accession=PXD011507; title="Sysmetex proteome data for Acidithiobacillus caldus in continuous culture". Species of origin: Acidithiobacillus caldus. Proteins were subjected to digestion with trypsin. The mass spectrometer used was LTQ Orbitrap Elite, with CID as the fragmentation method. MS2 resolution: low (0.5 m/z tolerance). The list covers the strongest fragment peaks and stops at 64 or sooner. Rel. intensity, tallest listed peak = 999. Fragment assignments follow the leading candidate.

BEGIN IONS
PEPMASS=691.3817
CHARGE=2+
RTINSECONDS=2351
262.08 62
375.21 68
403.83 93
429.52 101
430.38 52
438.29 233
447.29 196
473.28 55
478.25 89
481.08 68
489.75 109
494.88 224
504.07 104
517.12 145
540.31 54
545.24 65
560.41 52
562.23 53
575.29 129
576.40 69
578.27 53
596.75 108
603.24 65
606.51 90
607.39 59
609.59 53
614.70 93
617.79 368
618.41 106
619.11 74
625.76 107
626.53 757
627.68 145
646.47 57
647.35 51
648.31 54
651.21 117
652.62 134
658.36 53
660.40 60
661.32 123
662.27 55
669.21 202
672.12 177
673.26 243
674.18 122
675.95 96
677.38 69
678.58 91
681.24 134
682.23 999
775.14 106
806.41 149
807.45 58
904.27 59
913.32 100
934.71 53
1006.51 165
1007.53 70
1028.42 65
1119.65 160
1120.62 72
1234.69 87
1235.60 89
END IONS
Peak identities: {"262.08": "y2 +DK", "375.21": "y3 +I", "575.29": "y5 +SI", "478.25": "b4", "677.38": "b6 +QA", "806.41": "b7 +E", "403.83": "b7²⁺", "447.29": "b8²⁺ +S", "1006.51": "b9 +I", "1119.65": "b10 +I", "1234.69": "b11 +D", "617.79": "b11²⁺", "660.40": "b6-NH3", "578.27": "a5", "682.23": "p-H2O²⁺", "807.45": "b7 13C", "1007.53": "b9 13C", "1120.62": "b10 13C"}
Assignment: RALHQAESIIDK isolated at M+1
Reliability: 85%
Close rivals: another sequence or form, 15%
Theoretical neutral mass: 1379.7521 Da
Bonds covered: 7 of 11
Protein: Small ribosomal subunit protein bS20 (rpsT, A0A1E7Z068)
Neutral mass: 1380.749 Da (M+1 peak)